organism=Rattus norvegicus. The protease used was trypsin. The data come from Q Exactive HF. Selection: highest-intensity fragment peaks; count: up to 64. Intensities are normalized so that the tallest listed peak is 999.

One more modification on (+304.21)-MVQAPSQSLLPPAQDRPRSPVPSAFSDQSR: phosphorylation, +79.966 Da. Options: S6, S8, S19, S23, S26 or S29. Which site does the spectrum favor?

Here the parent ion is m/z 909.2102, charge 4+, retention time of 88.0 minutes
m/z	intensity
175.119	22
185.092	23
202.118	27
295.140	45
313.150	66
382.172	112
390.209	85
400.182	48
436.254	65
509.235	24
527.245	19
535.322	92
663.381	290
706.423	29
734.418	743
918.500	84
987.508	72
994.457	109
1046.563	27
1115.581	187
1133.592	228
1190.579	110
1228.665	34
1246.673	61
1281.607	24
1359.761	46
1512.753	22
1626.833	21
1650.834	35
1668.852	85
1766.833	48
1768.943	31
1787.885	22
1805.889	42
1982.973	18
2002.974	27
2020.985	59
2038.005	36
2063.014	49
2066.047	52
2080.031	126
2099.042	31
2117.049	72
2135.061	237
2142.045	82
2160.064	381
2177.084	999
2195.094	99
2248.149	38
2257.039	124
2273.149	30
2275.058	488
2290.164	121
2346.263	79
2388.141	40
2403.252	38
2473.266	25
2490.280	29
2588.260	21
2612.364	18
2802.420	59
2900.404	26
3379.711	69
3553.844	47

y9 at 994.457 and y11 at 1190.579: consistent with S19, not with S23. The observation of y9 at 994.457 and y11 at 1190.579 is consistent with S19 and inconsistent with S26. Ion evidence (y3 at 390.209, y9 at 994.457 and y11 at 1190.579) fits S19, not S29. Site = S19; peptide = (+304.21)-MVQAPSQSLLPPAQDRPRS(+79.97)PVPSAFSDQSR.

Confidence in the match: confident
Explained peaks: y1 175.119, PS internal 185.092, PSQ-H2O internal 295.140, PSQ internal 313.150, y3 390.209, PSQS internal 400.182, b1 436.254, PPAQD internal 509.235, b2 535.322, b3 663.381, a4 706.423, b4 734.418, b6 918.500, y9 994.457, b7 1046.563, b8-H2O 1115.581, b8 1133.592, y11 1190.579, b9-H2O 1228.665, b9 1246.673, b10 1359.761, y14-H3PO4 1512.753, y15-H3PO4 1668.852, y15 1766.833, y18-H3PO4 1982.973, y19-H3PO4 2080.031, y20-H3PO4 2177.084, y20-H2O 2257.039, y20 2275.058, y21-H3PO4 2290.164, b19-H3PO4 2346.263, y21 2388.141, y22-H3PO4 2403.252, y23-H3PO4 2490.280, y23 2588.260, y26-H3PO4 2802.420, y26 2900.404